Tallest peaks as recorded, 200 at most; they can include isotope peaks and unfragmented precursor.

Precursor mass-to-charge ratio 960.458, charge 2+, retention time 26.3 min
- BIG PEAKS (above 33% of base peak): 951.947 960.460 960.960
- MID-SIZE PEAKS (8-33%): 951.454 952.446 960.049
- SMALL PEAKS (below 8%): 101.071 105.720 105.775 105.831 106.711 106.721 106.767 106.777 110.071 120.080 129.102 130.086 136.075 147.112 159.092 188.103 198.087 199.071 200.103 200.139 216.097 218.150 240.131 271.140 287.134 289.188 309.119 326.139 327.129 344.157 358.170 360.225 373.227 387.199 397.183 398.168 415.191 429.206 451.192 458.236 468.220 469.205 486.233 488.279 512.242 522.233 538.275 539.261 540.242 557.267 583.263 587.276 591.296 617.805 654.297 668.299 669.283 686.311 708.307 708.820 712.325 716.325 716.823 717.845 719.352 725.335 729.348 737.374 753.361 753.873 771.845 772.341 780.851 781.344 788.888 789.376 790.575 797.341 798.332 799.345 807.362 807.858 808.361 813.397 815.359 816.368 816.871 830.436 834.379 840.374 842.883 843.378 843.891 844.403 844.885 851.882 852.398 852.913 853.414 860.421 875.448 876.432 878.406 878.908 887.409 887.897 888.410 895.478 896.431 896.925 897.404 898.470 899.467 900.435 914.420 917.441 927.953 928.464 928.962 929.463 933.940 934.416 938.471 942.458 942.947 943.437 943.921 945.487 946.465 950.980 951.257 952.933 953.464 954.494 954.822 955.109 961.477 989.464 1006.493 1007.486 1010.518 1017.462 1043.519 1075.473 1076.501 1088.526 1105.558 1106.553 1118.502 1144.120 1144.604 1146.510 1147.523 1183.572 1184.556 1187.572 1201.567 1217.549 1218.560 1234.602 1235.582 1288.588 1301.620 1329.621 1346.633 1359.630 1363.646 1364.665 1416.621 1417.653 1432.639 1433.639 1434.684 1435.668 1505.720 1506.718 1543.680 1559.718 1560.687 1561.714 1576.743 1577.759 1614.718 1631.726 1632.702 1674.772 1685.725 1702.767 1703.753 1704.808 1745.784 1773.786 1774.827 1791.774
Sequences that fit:
1. QSQAAAEEVMRQCQAAAK | near certain
Mods: none; Share of listed intensity explained: 81%; Bonds covered: 17 of 17; Precursor neutral mass: 1918.901 Da
Fragment annotation: 101.071 (a1); 129.102 (y1-H2O); 130.086 (y1-NH3); 147.112 (y1); 188.103 (a2); 198.087 (b2-H2O); 199.071 (b2-NH3); 200.103 (internal QA); 200.139 (y2-H2O); 216.097 (b2); 218.150 (y2); 271.140 (internal QAA); 287.134 (internal SQA); 289.188 (y3); 327.129 (b3-NH3); 344.157 (b3); 358.170 (internal SQAA); 360.225 (y4); 387.199 (a4); 397.183 (b4-H2O); 398.168 (b4-NH3); 415.191 (b4); 458.236 (a5); 468.220 (b5-H2O); 469.205 (b5-NH3); 486.233 (b5); 488.279 (y5); 539.261 (b6-H2O); 540.242 (b6-NH3); 557.267 (b6); 591.296 (y6); 617.805 (y11++); 668.299 (b7-H2O); 669.283 (b7-NH3); 686.311 (b7); 708.307 (b13-NH3++); 716.823 (b13++); 717.845 (y13++); 719.352 (y7); 753.361 (y14++); 771.845 (b14-H2O++); 772.341 (b14-NH3++); 780.851 (b14++); 788.888 (y15++); 797.341 (b8-H2O); 798.332 (b8-NH3); 807.362 (b15-H2O++); 807.858 (b15-NH3++); 808.361 (b15-NH3++ M+1); 815.359 (b8); 816.368 (b15++); 816.871 (b15++ M+1); 842.883 (b16-H2O++); 843.378 (b16-H2O++ M+1); 844.403 (y16-NH3++); 851.882 (b16++); 852.913 (y16++); 853.414 (y16++ M+1); 875.448 (y8); 878.406 (b17-H2O++); 878.908 (b17-H2O++ M+1); 887.409 (b17++); 896.431 (y17++); 896.925 (y17++ M+1); 897.404 (b9-NH3); 914.420 (b9); 951.454 (p-H2O++); 951.947 (p-NH3++); 952.446 (p-NH3++ M+1); 960.460 (p++); 960.960 (p++ M+1); 989.464 (y9-NH3); 1006.493 (y9); 1088.526 (y10-NH3); 1105.558 (y10); 1106.553 (y10 M+1); 1201.567 (b11); 1234.602 (y11); 1301.620 (a12); 1329.621 (b12); 1346.633 (y12-NH3); 1363.646 (y12); 1417.653 (y13-NH3); 1432.639 (b13); 1433.639 (b13 M+1); 1434.684 (y13); 1505.720 (y14); 1506.718 (y14 M+1); 1543.680 (b14-NH3); 1559.718 (y15-NH3); 1560.687 (b14); 1576.743 (y15); 1577.759 (y15 M+1); 1614.718 (b15-NH3); 1631.726 (b15); 1674.772 (a16); 1685.725 (b16-NH3); 1702.767 (b16); 1704.808 (y16); 1773.786 (b17); 1774.827 (y17-NH3)

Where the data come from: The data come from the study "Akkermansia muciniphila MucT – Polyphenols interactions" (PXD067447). The origin of the sample is Akkermansia muciniphila ATCC BAA-835. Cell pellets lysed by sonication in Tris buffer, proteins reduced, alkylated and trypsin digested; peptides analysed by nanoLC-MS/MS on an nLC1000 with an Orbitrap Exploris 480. The sample: strain: MucT (ATCC BAA-835); material: cells; medium: basal medium; treatment: vehicle control; time: 21 h. Proteolytic enzyme: trypsin. The peptide ions were fragmented by HCD; the mass spectrometer was Orbitrap Exploris 480.